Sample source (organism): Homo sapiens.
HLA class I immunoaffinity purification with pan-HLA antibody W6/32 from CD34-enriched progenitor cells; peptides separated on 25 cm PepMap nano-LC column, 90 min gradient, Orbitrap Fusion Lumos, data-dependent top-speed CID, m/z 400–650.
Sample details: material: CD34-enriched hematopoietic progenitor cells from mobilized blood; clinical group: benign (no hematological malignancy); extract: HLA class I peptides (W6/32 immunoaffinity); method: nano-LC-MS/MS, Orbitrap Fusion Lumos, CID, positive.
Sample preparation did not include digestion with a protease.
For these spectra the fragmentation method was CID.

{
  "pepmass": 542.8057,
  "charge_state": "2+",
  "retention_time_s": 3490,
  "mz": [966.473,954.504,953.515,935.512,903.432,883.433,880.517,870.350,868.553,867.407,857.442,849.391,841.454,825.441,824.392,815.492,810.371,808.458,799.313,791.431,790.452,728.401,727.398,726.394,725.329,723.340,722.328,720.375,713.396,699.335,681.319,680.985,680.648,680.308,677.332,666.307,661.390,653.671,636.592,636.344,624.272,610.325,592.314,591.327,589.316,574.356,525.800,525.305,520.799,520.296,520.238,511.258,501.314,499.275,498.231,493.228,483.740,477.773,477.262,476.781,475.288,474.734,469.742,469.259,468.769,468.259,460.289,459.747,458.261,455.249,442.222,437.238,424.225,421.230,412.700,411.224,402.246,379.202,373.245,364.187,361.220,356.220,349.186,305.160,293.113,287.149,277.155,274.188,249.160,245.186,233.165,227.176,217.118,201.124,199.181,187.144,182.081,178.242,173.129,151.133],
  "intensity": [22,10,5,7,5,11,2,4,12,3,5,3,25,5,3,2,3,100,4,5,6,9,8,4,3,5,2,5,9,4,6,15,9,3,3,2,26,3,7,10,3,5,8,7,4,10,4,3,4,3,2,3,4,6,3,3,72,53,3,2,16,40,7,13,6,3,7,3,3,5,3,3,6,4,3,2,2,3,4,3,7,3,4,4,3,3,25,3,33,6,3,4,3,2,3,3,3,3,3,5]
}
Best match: LYFSVKTNI
Probability: 0.99
Also possible: none
PTMs: none
Molecular formula: C52H81N11O14
Explained intensity: 33%
Cleavages seen: 5 of 8
Precursor neutral mass: 1083.597 Da
Residues whose order the peaks leave open: L1-Y2, K6-N8
Identified fragments: y7 = 808.458, a2 = 249.160, y6 = 661.390, b2 = 277.155, y4 = 475.288, y8-NH3 = 954.504, y5 = 574.356, b5-H2O = 592.314, b8-H2O = 935.512, b3 = 424.225, y7-H2O = 790.452, b8 = 953.515, y7-NH3 = 791.431, b5 = 610.325, b8-H2O^2+ = 468.259, y4-NH3 = 458.261, b4 = 511.258, b8^2+ = 477.262
Looks chimeric with: SLYEMVSRV (2+, m/z 542.28): b2 = 201.124, y2 = 274.188, y3 = 361.220, b3 = 364.187, y4 = 460.289, b4 = 493.228, y5 = 591.327, b5 = 624.272, y6 = 720.375, b6 = 723.340, b7 = 810.371, y7 = 883.433, b8 = 966.473